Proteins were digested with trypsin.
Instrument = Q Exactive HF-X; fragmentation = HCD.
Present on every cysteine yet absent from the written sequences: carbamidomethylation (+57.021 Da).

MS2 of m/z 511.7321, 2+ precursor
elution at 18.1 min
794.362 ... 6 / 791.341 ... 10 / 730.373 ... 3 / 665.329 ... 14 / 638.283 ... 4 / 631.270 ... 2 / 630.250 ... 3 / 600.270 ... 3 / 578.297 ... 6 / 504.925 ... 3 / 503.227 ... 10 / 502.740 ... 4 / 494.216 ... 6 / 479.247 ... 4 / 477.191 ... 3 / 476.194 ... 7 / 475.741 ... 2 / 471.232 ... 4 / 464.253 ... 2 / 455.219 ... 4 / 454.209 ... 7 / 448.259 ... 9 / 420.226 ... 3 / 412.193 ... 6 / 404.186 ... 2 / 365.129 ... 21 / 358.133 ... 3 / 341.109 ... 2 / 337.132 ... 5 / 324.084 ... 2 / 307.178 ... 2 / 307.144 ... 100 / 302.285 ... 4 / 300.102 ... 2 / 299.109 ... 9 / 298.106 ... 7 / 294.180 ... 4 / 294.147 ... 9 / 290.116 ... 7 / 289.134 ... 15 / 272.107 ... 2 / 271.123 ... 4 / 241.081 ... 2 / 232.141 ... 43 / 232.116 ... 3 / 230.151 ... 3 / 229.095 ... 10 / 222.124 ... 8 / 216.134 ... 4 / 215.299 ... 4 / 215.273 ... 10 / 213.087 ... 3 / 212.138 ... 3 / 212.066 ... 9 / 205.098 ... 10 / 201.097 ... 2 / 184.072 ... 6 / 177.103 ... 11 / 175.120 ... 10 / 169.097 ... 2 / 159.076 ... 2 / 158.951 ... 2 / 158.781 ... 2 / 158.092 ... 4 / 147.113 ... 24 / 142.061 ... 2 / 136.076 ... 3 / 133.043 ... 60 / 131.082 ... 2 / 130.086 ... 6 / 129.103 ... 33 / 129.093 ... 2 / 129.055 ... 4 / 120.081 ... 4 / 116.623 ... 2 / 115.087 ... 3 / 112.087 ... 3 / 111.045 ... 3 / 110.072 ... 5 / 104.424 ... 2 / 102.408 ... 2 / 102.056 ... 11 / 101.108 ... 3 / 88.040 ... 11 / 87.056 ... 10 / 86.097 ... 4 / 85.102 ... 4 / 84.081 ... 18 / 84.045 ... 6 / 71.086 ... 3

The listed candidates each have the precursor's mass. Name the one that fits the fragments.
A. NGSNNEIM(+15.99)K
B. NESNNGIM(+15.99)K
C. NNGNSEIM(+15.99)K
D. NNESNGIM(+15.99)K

NNESNGIM(+15.99)K, option D. How many b and y ions does each candidate match? 2 for A, 4 for B, 4 for C and 8 for D.

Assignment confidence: secure, 99%
Peak labels: 84.045 -> imm E-H2O, 84.081 -> imm K-NH3, 86.097 -> imm L/I, 87.056 -> a1, 101.108 -> imm K, 102.056 -> imm E, 129.103 -> y1-H2O, 130.086 -> y1-NH3, 147.113 -> y1, 201.097 -> a2, 212.066 -> b2-NH3, 229.095 -> b2, 230.151 -> y2-CH4SO, 294.147 -> y2, 341.109 -> b3-NH3, 358.133 -> b3, 464.253 -> y4, 503.227 -> precursor-NH3++, 578.297 -> y5, 665.329 -> y6, 730.373 -> y7-CH4SO, 794.362 -> y7